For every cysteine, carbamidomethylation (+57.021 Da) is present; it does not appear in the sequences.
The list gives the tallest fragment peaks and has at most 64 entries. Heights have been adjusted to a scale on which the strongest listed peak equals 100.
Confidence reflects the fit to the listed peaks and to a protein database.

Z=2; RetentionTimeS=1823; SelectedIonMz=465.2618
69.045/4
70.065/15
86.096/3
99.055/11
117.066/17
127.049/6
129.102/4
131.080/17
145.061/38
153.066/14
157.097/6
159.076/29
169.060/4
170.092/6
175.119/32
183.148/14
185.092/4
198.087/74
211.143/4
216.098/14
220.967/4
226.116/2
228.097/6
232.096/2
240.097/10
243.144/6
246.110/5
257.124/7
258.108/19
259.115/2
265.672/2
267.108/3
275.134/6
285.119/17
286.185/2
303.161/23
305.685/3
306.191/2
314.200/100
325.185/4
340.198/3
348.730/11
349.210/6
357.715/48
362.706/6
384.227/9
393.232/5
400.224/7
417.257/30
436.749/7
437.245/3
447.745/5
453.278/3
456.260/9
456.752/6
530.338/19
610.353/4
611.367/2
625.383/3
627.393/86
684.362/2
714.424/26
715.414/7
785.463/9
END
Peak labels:
y1 175.119
y3 417.257
y4 530.338
y4++ 265.672
y5 627.393
y5++ 314.200
y6 714.424
y6++ 357.715
y7 785.463
y7++ 393.232
y8++ 436.749
b2 145.061
b3 216.098
y2-NH3 286.185
y3-NH3 400.224
y5-NH3++ 305.685
y7-H2O++ 384.227
b2-H2O 127.049
b3-H2O 198.087
b4-H2O 285.119
a2 117.066
prec-H2O++ 456.260
prec-NH3++ 456.752
internal SA-CO 131.080
internal SP-CO 157.097
internal SA 159.076
internal PI-CO 183.148
internal SP 185.092
internal PI 211.143
internal SAS-H2O 228.097
internal NK 243.144
internal SAS 246.110
internal PIN 325.185
internal PINK 453.278
immonium P 70.065
immonium L/I 86.096
Match: GSASPINKR
Estimated probability: 99%
Elemental formula: C38H68N14O13; Error: +0.0 ppm; Share of listed intensity explained: 79%; Bond coverage: 7 of 8; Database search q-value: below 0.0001; Protein: Large ribosomal subunit protein uL22 (rplV, Q04MN1); Protein's organism: Streptococcus pneumoniae; Observed mass: 928.509 Da

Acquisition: Species listed for the study: Streptococcus pneumoniae TIGR4 and Streptococcus pneumoniae D39. Digested with trypsin. For these measurements the instrument was Q Exactive HF.